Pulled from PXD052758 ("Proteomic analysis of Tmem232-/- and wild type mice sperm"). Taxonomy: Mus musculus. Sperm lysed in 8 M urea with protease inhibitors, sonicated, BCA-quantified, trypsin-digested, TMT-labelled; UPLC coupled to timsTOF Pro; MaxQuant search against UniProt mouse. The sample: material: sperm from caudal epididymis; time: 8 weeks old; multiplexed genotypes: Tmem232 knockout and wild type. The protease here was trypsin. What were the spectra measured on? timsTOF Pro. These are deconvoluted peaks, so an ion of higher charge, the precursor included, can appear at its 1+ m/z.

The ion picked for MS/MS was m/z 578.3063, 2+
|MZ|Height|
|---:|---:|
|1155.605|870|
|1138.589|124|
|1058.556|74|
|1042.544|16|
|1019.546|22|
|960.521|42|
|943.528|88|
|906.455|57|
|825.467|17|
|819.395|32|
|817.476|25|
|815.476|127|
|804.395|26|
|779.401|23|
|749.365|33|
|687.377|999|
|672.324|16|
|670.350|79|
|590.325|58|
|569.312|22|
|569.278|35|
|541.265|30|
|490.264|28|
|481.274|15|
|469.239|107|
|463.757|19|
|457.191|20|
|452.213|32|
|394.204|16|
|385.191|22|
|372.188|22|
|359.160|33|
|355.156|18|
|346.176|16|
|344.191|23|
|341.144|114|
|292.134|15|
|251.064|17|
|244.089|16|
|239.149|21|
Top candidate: PDQKPGTSGLR - 99%
Mods: none | Elemental formula: C48H82N16O17 | Precursor error: -5.5 ppm | Explained intensity: 77% | Bonds covered: 5 of 10 | Source protein: Phosphoglucomutase-1 (Pgm1, Q9D0F9) | Taxon: Mus musculus | Observed mass: 1154.598 Da | Cleavage: one end was not made by the enzyme
Marked peaks:
590.325  y6
687.377  y7 +P
344.191  y7^2
815.476  y8 +K
943.528  y9 +Q
1058.556  y10 +D
341.144  b3 +PDQ
469.239  b4 +K
670.350  y7-NH3
463.757  y9-NH3^2
452.213  b4-NH3
1155.605  precursor
372.188  DQK internal